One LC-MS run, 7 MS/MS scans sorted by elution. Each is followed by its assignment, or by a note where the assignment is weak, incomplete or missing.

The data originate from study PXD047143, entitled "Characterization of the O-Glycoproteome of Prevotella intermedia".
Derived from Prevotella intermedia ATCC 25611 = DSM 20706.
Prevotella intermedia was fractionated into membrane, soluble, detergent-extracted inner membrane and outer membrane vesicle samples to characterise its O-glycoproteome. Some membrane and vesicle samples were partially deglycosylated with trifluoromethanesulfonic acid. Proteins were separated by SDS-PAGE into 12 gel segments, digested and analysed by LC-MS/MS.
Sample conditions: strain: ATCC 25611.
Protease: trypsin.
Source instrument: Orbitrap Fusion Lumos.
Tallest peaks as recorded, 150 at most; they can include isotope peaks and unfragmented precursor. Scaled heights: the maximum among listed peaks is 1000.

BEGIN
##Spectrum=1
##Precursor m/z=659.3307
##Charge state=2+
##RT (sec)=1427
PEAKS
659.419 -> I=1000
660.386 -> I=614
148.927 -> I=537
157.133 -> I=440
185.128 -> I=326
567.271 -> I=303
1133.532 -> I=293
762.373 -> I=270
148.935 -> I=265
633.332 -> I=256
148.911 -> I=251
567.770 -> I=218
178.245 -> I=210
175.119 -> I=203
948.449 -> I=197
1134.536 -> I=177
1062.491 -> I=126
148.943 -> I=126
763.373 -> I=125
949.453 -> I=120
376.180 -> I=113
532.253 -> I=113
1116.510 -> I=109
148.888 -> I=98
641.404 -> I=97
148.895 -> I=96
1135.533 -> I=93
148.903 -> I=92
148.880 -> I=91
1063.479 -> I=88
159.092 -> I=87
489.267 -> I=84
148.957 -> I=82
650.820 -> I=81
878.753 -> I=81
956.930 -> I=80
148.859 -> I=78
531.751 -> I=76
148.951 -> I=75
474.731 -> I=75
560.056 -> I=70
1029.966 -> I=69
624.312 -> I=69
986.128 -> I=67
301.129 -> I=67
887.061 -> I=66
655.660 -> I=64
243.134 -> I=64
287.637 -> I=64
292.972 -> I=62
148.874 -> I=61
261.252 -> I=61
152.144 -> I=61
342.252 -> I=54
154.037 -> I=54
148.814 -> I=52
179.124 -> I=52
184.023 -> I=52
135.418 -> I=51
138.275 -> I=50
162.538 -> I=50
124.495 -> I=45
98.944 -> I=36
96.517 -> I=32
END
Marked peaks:
  175.12 y1
  633.33 y5
  762.37 y6
  948.45 y7
  474.73 y7^2
  1062.49 y8
  531.75 y8^2
  1133.53 y9
  567.27 y9^2
  185.13 b2
  1116.51 y9-17
  157.13 a2
  650.82 prec-17^2
  301.13 int NW
  159.09 imm(W)
  567.77 y9^2 M+1
  763.37 y6 M+1
  949.45 y7 M+1
  1134.54 y9 M+1
  1135.53 y9 M+2
First choice: AIANWETKNDR
Probability correct: 0.99
PTMs: none; From protein: Large ribosomal subunit protein uL22 (rplV, A0A0H5B632); Cleavage: one end was not made by the enzyme; Order not shown by the fragments: A1-I2, T7-D10

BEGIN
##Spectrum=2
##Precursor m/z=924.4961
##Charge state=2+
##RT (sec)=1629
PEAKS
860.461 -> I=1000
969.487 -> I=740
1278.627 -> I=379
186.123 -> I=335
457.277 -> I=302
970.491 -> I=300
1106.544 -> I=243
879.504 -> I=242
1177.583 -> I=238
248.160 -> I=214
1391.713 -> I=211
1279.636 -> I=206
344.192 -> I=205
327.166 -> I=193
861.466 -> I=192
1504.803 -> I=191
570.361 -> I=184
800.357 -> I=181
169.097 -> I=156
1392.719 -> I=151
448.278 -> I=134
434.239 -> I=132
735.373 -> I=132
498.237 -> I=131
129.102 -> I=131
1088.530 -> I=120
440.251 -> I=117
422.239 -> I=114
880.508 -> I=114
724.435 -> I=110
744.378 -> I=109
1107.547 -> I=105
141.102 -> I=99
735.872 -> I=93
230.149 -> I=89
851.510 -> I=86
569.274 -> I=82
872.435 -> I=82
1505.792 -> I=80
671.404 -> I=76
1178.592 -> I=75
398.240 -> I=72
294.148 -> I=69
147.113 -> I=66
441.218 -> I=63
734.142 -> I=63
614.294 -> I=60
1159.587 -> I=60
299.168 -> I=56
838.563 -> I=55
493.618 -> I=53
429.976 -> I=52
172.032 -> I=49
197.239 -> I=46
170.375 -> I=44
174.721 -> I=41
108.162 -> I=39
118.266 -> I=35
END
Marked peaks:
  147.11 y1
  248.16 y2
  448.28 y4
  872.44 y8
  969.49 y9
  1106.54 y10
  1177.58 y11
  1278.63 y12
  1391.71 y13
  1504.80 y14
  344.19 b3
  457.28 b4
  570.36 b5
  671.40 b6
  879.50 b8
  440.25 b8^2
  744.38 b14^2
  129.10 y1-18
  230.15 y2-18
  1088.53 y10-18
  327.17 b3-17
  724.44 b7-18
  735.37 b14-18^2
  851.51 a8
  735.87 b14-18^2 M+1
  880.51 b8 M+1
  970.49 y9 M+1
  1107.55 y10 M+1
  1178.59 y11 M+1
  1279.64 y12 M+1
  1392.72 y13 M+1
First choice: SAK[Carbamidomethyl]LLTAHPSSSYSLTK
Probability correct: 0.50
Other possibilities: [Carbamidomethyl]-SAKLLTAHPSSSYSLTK (0.20)

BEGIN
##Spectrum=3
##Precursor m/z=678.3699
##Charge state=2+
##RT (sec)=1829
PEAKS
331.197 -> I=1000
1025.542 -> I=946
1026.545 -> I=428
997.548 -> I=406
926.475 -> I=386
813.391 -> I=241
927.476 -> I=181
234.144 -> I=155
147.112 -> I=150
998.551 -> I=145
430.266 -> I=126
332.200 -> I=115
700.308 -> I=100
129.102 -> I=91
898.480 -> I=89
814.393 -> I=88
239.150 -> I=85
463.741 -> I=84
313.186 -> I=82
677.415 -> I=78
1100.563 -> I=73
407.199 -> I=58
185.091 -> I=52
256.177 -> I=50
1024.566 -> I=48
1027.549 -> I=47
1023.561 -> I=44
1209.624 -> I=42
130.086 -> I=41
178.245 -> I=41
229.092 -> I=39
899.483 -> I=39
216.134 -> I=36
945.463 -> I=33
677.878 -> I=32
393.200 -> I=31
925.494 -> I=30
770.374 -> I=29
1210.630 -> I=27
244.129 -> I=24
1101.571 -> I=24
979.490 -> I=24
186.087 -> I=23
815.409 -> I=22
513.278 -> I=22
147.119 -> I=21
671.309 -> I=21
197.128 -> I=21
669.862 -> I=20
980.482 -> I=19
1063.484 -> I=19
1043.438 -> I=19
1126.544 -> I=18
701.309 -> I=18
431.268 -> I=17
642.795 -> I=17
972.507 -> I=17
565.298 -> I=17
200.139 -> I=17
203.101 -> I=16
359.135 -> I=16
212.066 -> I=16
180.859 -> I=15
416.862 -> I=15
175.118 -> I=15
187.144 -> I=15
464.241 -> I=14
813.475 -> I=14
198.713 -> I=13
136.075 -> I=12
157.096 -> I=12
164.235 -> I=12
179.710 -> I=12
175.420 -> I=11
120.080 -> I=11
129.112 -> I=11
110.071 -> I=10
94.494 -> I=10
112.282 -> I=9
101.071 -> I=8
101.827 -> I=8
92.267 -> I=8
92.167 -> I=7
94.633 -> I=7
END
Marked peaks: no ion series assigned
First choice: unidentified

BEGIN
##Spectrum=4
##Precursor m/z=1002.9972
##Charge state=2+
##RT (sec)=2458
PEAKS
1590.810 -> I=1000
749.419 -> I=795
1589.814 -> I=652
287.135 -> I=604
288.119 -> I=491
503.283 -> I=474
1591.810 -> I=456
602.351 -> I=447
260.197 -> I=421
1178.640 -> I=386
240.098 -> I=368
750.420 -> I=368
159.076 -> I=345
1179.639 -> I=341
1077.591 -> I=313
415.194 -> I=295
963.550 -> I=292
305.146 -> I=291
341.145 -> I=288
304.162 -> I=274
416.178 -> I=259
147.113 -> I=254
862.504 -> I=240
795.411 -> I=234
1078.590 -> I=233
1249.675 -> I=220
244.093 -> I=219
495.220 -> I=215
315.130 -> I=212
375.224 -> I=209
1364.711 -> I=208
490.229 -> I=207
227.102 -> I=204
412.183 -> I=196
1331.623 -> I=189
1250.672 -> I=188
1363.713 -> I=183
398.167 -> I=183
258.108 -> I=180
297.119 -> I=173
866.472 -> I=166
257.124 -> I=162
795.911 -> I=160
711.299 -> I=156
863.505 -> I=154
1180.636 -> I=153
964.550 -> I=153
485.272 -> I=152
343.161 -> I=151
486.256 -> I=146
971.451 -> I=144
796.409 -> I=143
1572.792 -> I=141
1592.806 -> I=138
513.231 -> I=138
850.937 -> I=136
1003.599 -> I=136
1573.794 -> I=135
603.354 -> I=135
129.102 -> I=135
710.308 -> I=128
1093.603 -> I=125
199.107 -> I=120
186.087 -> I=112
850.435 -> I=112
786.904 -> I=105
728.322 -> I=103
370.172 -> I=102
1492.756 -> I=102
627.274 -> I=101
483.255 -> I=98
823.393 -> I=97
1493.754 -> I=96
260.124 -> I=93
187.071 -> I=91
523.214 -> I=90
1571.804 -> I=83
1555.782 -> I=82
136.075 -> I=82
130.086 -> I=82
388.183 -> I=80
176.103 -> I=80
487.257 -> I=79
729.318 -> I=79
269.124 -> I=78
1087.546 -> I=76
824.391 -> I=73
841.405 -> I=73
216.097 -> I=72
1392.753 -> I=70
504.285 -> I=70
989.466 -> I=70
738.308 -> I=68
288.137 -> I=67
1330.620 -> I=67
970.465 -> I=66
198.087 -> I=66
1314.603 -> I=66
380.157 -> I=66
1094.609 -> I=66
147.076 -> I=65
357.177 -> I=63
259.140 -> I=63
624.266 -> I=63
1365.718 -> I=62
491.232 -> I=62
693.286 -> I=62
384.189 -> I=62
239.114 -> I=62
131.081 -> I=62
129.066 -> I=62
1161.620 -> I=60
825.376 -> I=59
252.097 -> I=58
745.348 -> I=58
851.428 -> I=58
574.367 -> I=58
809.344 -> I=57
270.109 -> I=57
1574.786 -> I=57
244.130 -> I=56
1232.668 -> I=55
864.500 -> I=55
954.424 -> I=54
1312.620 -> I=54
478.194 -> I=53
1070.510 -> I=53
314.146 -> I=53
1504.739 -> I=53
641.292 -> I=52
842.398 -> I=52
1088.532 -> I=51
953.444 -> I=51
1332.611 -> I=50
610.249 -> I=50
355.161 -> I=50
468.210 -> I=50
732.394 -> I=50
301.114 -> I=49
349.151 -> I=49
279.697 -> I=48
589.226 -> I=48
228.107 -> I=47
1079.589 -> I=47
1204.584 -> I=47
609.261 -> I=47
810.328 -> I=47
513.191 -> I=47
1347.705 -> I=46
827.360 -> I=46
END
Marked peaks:
  147.11 y1
  260.20 y2
  375.22 y3
  503.28 y4
  602.35 y5
  749.42 y6
  862.50 y7
  963.55 y8
  1077.59 y9
  1178.64 y10
  1249.68 y11
  1363.71 y12
  1492.76 y13
  1589.81 y14
  795.41 y14^2
  159.08 b2
  287.14 b3
  416.18 b4
  513.23 b5
  129.10 y1-18
  130.09 y1-17
  485.27 y4-18
  486.26 y4-17
  732.39 y6-17
  1161.62 y10-17
  1571.80 y14-18
  1572.79 y14-17
  786.90 y14-17^2
  269.12 b3-18
  270.11 b3-17
  398.17 b4-18
  495.22 b5-18
  624.27 b6-18
  738.31 b7-18
  809.34 b8-18
  810.33 b8-17
  131.08 a2
  259.14 a3
  388.18 a4
  186.09 int GQ
  198.09 int TN-18
  199.11 int Q[Deamidated]P-28
  216.10 int TN
  227.10 int Q[Deamidated]P
  244.09 int EN
  258.11 int QQ[Deamidated]
  315.13 int GQQ[Deamidated]
  341.15 int PEN
  343.16 int VQD
  355.16 int QQ[Deamidated]P
  357.18 int QDI
  412.18 int GQQ[Deamidated]P
  490.23 int FVQD
  627.27 int PENATN
  228.11 int Q[Deamidated]P M+1
  288.14 b3 M+1
  487.26 y4-17 M+1
  491.23 int FVQD M+1
  504.29 y4 M+1
  603.35 y5 M+1
  750.42 y6 M+1
  795.91 y14^2 M+1
  796.41 y14^2 M+2
  863.51 y7 M+1
  964.55 y8 M+1
  1078.59 y9 M+1
  1079.59 y9 M+2
  1179.64 y10 M+1
  1180.64 y10 M+2
  1250.67 y11 M+1
  1364.71 y12 M+1
  1365.72 y12 M+2
  1493.75 y13 M+1
  1573.79 y14-17 M+1
  1574.79 y14-17 M+2
  1590.81 y14 M+1
  1591.81 y14 M+2
  1592.81 y14 M+3
First choice: TGQQ[Deamidated]PENATNTIFVQDIK
Probability correct: 0.85
Other possibilities: TGQ[Deamidated]QPENATNTIFVQDIK (0.15)
PTMs: deamidation on Q4; From protein: Peptidase (D2S45_09500, A0A3R7W091); Order not shown by the fragments: T1-G2

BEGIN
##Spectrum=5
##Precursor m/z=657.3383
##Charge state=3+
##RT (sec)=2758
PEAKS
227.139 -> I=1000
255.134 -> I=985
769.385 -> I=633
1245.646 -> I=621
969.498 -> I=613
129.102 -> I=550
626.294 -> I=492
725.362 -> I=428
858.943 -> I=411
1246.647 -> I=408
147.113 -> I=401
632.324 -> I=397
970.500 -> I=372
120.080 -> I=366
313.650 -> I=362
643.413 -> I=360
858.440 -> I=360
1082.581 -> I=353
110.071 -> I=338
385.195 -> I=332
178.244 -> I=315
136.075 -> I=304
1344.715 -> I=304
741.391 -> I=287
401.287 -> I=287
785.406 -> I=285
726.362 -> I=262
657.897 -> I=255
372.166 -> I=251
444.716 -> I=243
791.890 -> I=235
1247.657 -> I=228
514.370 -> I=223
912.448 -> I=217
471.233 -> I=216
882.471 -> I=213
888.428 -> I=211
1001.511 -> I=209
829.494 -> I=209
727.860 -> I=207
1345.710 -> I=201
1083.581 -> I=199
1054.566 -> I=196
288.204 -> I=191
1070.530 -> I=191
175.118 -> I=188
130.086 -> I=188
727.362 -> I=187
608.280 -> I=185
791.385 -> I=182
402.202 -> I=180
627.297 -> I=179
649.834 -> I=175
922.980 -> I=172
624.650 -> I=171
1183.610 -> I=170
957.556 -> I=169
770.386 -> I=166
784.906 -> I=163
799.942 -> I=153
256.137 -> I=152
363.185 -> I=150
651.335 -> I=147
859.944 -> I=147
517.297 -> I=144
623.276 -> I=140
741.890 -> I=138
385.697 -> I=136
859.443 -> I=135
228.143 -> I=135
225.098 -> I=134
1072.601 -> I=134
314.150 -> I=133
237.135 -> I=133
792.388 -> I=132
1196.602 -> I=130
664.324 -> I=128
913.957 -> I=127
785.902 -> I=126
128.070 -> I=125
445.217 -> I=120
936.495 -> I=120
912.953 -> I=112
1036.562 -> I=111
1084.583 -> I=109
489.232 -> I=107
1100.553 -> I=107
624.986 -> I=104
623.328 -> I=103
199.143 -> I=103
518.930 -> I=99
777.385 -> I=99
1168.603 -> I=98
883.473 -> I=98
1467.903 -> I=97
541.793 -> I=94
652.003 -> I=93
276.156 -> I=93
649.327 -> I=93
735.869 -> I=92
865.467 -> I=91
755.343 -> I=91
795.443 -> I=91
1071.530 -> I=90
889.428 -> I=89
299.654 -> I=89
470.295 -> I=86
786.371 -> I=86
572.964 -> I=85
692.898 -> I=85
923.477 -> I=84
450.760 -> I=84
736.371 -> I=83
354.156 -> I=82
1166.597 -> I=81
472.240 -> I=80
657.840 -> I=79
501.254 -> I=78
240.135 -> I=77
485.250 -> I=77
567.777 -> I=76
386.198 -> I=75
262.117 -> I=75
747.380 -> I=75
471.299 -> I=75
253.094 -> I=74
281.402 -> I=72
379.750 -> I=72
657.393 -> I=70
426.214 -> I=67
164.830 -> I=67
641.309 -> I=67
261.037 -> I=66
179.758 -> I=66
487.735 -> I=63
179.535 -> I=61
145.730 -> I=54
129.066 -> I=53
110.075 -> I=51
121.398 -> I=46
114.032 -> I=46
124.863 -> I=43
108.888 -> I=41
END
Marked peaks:
  147.11 y1
  276.16 y2
  517.30 y4
  632.32 y5
  769.39 y6
  385.20 y6^2
  882.47 y7
  969.50 y8
  485.25 y8^2
  1082.58 y9
  541.79 y9^2
  1245.65 y10
  623.33 y10^2
  1344.72 y11
  741.39 y12^2
  784.91 y13^2
  858.44 y14^2
  255.13 b2
  402.20 b3
  489.23 b4
  626.29 b5
  313.65 b5^2
  725.36 b6
  363.19 b6^2
  888.43 b7
  444.72 b7^2
  1001.51 b8
  501.25 b8^2
  791.39 b13^2
  912.45 b15^2
  129.10 y1-18
  130.09 y1-17
  913.96 y15-18^2
  608.28 b5-18
  1070.53 b9-18
  1183.61 b10-18
  227.14 a2
  651.34 prec-18^3
  225.10 int SH
  237.14 int HV
  253.09 int HD
  354.16 int FSH-18
  372.17 int FSH
  471.23 int FSHV
  110.07 imm(H)
  120.08 imm(F)
  136.08 imm(Y)
  228.14 a2 M+1
  256.14 b2 M+1
  314.15 b5^2 M+1
  385.70 y6^2 M+1
  386.20 y6^2 M+2
  445.22 b7^2 M+1
  472.24 int FSHV M+1
  627.30 b5 M+1
  726.36 b6 M+1
  727.36 b6 M+2
  741.89 y12^2 M+1
  770.39 y6 M+1
  785.41 y13^2 M+1
  785.90 y13^2 M+2
  791.89 b13^2 M+1
  792.39 b13^2 M+2
  858.94 y14^2 M+1
  859.44 y14^2 M+2
  859.94 y14^2 M+3
  883.47 y7 M+1
  889.43 b7 M+1
  912.95 b15^2 M+1
  970.50 y8 M+1
  1071.53 b9-18 M+1
  1083.58 y9 M+1
  1084.58 y9 M+2
  1246.65 y10 M+1
  1247.66 y10 M+2
  1345.71 y11 M+1
First choice: [Delta:H(2)C(2)]-VEFSHVYLSLHDQLEK
Probability correct: 0.60

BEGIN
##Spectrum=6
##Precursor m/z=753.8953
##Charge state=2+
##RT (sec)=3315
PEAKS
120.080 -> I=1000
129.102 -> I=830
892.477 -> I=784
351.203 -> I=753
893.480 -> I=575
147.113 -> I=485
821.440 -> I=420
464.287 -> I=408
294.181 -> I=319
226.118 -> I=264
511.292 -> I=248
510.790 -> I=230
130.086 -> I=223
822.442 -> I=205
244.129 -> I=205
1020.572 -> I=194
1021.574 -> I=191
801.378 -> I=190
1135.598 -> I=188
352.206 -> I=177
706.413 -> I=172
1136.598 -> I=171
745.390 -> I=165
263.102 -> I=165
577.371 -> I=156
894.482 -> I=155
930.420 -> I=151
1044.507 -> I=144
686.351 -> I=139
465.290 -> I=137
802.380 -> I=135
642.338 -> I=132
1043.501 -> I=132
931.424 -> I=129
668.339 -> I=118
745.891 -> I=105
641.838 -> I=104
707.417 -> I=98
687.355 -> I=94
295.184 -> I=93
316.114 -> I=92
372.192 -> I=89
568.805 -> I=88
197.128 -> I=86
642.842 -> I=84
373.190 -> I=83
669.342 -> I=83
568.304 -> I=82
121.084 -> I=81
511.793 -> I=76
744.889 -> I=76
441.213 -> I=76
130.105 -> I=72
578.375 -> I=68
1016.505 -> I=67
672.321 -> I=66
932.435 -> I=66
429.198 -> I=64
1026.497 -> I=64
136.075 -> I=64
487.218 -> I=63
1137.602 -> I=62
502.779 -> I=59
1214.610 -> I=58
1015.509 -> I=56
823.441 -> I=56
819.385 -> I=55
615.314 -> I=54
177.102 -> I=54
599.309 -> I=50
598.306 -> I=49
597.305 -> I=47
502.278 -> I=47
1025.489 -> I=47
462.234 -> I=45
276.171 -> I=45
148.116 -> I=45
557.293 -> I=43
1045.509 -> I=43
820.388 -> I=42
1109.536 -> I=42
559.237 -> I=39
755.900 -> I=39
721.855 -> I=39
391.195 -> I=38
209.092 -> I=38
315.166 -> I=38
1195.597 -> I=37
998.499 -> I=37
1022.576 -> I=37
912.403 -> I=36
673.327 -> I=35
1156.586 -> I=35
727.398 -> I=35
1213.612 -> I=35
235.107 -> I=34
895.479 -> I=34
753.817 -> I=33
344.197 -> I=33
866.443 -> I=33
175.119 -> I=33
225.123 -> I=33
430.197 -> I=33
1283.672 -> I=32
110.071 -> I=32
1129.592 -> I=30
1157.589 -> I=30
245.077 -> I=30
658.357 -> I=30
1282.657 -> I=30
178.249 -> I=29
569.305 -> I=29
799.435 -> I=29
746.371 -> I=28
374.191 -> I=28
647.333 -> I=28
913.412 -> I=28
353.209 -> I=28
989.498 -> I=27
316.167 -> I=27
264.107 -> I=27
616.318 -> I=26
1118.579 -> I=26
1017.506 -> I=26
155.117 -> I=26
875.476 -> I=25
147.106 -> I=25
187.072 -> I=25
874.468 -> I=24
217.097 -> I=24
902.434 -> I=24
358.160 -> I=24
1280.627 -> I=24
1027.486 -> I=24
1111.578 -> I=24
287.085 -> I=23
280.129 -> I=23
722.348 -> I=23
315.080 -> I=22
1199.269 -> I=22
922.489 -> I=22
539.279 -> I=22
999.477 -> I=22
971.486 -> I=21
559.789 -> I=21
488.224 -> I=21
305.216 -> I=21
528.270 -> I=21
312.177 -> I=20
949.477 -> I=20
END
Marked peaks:
  147.11 y1
  294.18 y2
  351.20 y3
  464.29 y4
  577.37 y5
  706.41 y6
  821.44 y7
  892.48 y8
  1020.57 y9
  510.79 y9^2
  1135.60 y10
  568.30 y10^2
  1282.66 y11
  641.84 y11^2
  225.12 b2
  372.19 b3
  487.22 b4
  615.31 b5
  686.35 b6
  801.38 b7
  930.42 b8
  1043.50 b9
  1156.59 b10
  1213.61 b11
  129.10 y1-18
  130.09 y1-17
  276.17 y2-18
  874.47 y8-18
  502.28 y9-17^2
  1118.58 y10-17
  559.79 y10-17^2
  597.31 b5-18
  668.34 b6-18
  912.40 b8-18
  1025.49 b9-18
  1195.60 b11-18
  598.31 b11-18^2
  197.13 a2
  344.20 a3
  658.36 a6
  1015.51 a9
  744.89 prec-18^2
  187.07 int AD
  235.11 int FD-28
  244.13 int DK
  245.08 int DE
  263.10 int FD
  315.17 int DKA
  316.11 int ADE
  358.16 int DEI
  391.20 int FDK
  429.20 int ADEI
  462.23 int FDKA
  120.08 imm(F)
  121.08 imm(F) M+1
  130.11 y1-18 M+1
  148.12 y1 M+1
  264.11 int FD M+1
  295.18 y2 M+1
  352.21 y3 M+1
  353.21 y3 M+2
  430.20 int ADEI M+1
  465.29 y4 M+1
  488.22 b4 M+1
  502.78 y9-17^2 M+1
  511.29 y9^2 M+1
  511.79 y9^2 M+2
  568.81 y10^2 M+1
  569.31 y10^2 M+2
  578.38 y5 M+1
  616.32 b5 M+1
  642.34 y11^2 M+1
  642.84 y11^2 M+2
  669.34 b6-18 M+1
  687.36 b6 M+1
  707.42 y6 M+1
  802.38 b7 M+1
  822.44 y7 M+1
  823.44 y7 M+2
  875.48 y8-18 M+1
  893.48 y8 M+1
  894.48 y8 M+2
  895.48 y8 M+3
  913.41 b8-18 M+1
  931.42 b8 M+1
  932.44 b8 M+2
  1016.51 a9 M+1
  1017.51 a9 M+2
  1021.57 y9 M+1
  1022.58 y9 M+2
  1044.51 b9 M+1
  1045.51 b9 M+2
  1136.60 y10 M+1
  1137.60 y10 M+2
  1157.59 b10 M+1
First choice: [Glu->pyro-Glu]-ELFDKADEILGFK
Probability correct: 0.75

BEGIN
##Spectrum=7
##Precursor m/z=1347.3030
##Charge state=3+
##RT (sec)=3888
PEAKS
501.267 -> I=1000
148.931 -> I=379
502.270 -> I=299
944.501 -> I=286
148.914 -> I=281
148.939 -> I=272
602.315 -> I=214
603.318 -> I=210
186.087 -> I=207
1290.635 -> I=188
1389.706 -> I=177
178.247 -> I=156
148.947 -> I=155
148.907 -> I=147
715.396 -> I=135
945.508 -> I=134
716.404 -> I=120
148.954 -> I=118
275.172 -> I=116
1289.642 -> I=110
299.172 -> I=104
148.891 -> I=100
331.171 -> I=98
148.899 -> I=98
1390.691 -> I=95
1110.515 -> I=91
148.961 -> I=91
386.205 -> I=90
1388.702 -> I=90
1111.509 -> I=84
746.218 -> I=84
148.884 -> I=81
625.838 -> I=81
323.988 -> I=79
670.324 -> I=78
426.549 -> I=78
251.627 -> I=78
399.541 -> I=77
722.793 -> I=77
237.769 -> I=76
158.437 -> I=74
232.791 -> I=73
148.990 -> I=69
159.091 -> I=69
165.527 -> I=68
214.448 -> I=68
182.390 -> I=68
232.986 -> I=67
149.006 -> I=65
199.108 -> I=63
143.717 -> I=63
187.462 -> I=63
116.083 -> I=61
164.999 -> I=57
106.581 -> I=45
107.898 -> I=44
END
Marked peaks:
  275.17 y2
  501.27 y4
  602.32 y5
  715.40 y6
  944.50 y8
  1289.64 y11
  1388.70 y12
  186.09 b2
  1110.52 b12
  386.21 y3-18
  299.17 int LGQ
  502.27 y4 M+1
  603.32 y5 M+1
  716.40 y6 M+1
  945.51 y8 M+1
  1111.51 b12 M+1
  1290.64 y11 M+1
  1389.71 y12 M+1
First choice: NAAGQPTGEGQVFMNYDNTNELGQIVDMVTQLTPEQK with an M+2 precursor
Probability correct: 0.85
PTMs: none; From protein: Biopolymer transporter ExbD (CTM46_04295, A0A2D3LJF0); Order not shown by the fragments: N1-A2, A3-V12, F13-I25, D27-V29, T30-Q31, P34-E35, Q36-K37